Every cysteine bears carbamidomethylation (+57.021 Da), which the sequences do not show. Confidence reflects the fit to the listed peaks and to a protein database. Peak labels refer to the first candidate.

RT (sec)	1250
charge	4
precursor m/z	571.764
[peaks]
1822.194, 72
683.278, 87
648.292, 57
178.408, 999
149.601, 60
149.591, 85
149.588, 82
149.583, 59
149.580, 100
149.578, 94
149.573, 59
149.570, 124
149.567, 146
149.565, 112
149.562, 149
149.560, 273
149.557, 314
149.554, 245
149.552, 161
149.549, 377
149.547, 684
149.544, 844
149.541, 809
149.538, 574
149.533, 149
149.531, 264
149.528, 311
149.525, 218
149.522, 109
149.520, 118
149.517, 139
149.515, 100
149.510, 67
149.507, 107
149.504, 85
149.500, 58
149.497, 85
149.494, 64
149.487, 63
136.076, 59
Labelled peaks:
683.278 → y(5)
136.076 → imm(Y)
Possible peptides:
1) QHCFQNGTLHAPPLYNHYS (confidence 60%)
2) anything else (confidence 40%)
Measured neutral mass: 2283.027 Da

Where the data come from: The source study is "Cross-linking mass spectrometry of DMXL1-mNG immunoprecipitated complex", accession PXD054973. Species: Homo sapiens. Cross-linking mass spectrometry was used to capture protein interactions within the DMXL1 complex, which relates to V-ATPase. DMXL1 tagged with mNeonGreen was affinity-purified from U2OS cells and the immune complexes were cross-linked on beads with DSSO. Sample conditions: strain: U2OS; material: cells; genotype: DMXL1-mNeonGreen tagged; extract: anti-mNeonGreen immunoprecipitate, DSSO cross-linked peptides. The peptides come from proteins digested with trypsin. Instrument = Orbitrap Fusion Lumos; fragmentation = HCD.